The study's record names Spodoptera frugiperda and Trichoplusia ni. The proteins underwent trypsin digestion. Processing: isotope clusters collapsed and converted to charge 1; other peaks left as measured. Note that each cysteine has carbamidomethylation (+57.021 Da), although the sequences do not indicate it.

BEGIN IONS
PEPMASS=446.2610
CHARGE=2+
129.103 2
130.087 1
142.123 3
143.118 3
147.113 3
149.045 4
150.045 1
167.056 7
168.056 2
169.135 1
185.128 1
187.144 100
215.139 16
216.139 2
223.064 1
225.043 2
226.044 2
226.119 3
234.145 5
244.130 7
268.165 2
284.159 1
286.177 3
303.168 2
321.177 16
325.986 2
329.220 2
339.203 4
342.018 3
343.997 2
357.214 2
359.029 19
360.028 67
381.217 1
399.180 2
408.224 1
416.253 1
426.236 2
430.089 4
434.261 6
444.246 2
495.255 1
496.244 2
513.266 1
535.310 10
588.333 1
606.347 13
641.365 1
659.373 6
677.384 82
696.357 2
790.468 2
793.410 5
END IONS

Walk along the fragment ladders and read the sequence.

In neutral form, the 2+ precursor at m/z 446.2610 has a mass of 890.507 Da.

y ladder, starting at 19.018 for water plus a proton, read from the C-terminus:
y1 147.113: +128.095 = K
y2 234.145: +87.032 = S
y3 321.177: +87.032 = S
y4 434.261: +113.084 = L/I
y5 535.310: +101.049 = T
y6 606.347: +71.037 = A
y7 677.384: +71.037 = A
y8 790.468: +113.084 = L/I
Gap between the last y ion and the whole peptide (MH+): 101.05 = T

In the b series, reading runs from the N-terminus and begins at a proton (1.007):
b2 215.139: +214.132 = a gap consistent with L/I + T
b3 286.177: +71.038 = A
b4 357.214: +71.037 = A

The matching peptide is TIAATLSSK; 890.507 Da is its calculated mass. The masses do not tell L from I, so that choice is not read from the ladders.

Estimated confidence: near certain
Fragment ions: y1-H2O 129.103, y1-NH3 130.087, y1 147.113, internal-IA 185.128, a2 187.144, b2 215.139, internal-AAT-H2O 226.119, y2 234.145, internal-AAT 244.130, b3-H2O 268.165, b3 286.177, y3-H2O 303.168, y3 321.177, a4 329.220, b4-H2O 339.203, b4 357.214, y4-H2O 416.253, y4 434.261, y5 535.310, y6-H2O 588.333, y6 606.347, y7-H2O 659.373, y7 677.384, y8 790.468